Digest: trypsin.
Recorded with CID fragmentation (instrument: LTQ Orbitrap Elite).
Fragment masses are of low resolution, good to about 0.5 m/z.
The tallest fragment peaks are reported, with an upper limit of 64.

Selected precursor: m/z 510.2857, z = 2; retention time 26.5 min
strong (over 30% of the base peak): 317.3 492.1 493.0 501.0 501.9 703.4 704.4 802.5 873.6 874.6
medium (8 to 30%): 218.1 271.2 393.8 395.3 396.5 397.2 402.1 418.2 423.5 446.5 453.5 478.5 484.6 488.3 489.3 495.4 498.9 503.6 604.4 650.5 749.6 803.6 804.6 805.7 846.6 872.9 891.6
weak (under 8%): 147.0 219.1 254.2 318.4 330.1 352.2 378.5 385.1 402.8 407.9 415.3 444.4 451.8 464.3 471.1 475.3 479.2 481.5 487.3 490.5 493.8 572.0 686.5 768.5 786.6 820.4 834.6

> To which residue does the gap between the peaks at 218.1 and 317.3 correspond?
Between the peaks lies a gap of 99.2, matching valine (V), for which the residue mass is 99.1.

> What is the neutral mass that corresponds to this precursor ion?
Using (m/z − 1.00728) × 2, the mass is 1018.557 Da.

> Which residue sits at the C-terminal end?
K = lysine.

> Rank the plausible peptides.
NRVFGEVAK
Match probability: 99%
Not ruled out: none

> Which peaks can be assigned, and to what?
* 147.0 = y1
* 218.1 = y2
* 254.2 = b2-NH3
* 271.2 = b2
* 317.3 = y3
* 446.5 = y4
* 453.5 = y8++
* 501.0 = precursor-H2O++
* 503.6 = y5
* 650.5 = y6
* 686.5 = b6-NH3
* 703.4 = b6
* 704.4 = b6 isotope
* 749.6 = y7
* 802.5 = b7
* 803.6 = b7 isotope
* 873.6 = b8
* 874.6 = b8 isotope

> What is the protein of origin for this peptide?
Ion-translocating oxidoreductase complex subunit D (rnfD, A0AAX3GWA9), residues 317 to 325 (not unique: other genes encoding it, 1).

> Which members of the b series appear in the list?
b2, b6, b7 and b8.